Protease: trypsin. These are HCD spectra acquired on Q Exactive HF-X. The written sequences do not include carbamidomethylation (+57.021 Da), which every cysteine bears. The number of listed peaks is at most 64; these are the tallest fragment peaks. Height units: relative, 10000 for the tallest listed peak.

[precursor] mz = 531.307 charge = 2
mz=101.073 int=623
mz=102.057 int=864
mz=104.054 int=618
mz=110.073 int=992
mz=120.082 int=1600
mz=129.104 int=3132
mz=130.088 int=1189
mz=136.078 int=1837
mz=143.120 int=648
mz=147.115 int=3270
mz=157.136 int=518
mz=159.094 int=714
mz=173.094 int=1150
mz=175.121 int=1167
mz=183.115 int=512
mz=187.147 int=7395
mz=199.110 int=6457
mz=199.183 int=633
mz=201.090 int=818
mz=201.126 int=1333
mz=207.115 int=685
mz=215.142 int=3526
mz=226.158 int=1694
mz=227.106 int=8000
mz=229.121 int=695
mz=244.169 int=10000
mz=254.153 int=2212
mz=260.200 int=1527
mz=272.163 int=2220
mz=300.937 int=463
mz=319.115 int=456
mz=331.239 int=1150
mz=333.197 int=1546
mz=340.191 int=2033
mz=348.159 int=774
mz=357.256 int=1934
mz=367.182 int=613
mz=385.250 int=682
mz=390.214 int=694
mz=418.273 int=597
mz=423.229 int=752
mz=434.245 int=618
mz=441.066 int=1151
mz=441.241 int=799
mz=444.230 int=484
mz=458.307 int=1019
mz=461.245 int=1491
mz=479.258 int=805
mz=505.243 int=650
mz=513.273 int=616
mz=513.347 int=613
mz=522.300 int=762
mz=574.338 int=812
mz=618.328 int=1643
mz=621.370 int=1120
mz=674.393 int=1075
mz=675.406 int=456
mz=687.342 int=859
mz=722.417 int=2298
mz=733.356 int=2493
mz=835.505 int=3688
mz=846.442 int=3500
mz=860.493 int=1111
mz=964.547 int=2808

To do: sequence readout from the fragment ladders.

Converting the precursor at m/z 531.307 (2+) to neutral mass gives 1060.599 Da.

Beginning at water plus a proton (19.018), read the y ions from the C-terminus:
y1 147.115: +128.097 = K
y2 244.169: +97.054 = P
y3 357.256: +113.087 = L/I
y4 458.307: +101.051 = T
y5 621.370: +163.063 = Y
y6 722.417: +101.047 = T
y7 835.505: +113.088 = L/I
y8 964.547: +129.042 = E
Gap from the last y ion to MH+: 97.06 = P

We read the b series from the N-terminus, starting from a proton (1.007):
b2 227.106: +226.099 = perhaps E + P (order unknown)
b3 340.191: +113.085 = L/I
b4 441.241: +101.050 = T

Matched to PELTYTLPK, 1060.580 Da calc. The masses do not tell L from I, so that choice is not read from the ladders.

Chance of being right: 99%
Fragment ions: 244.169 -> y2, 227.106 -> b2, 187.147 -> int. LT-CO, 199.110 -> a2, 835.505 -> y7, 215.142 -> int. LT, 147.115 -> y1, 129.104 -> y1-H2O, 964.547 -> y8, 722.417 -> y6, 340.191 -> b3, 357.256 -> y3, 136.078 -> immonium Y, 226.158 -> y2-H2O, 130.088 -> y1-NH3, 621.370 -> y5, 458.307 -> y4, 102.057 -> immonium E, 687.342 -> b6-H2O, 479.258 -> int. LTYT, 441.241 -> b4, 522.300 -> parent-H2O++, 423.229 -> b4-H2O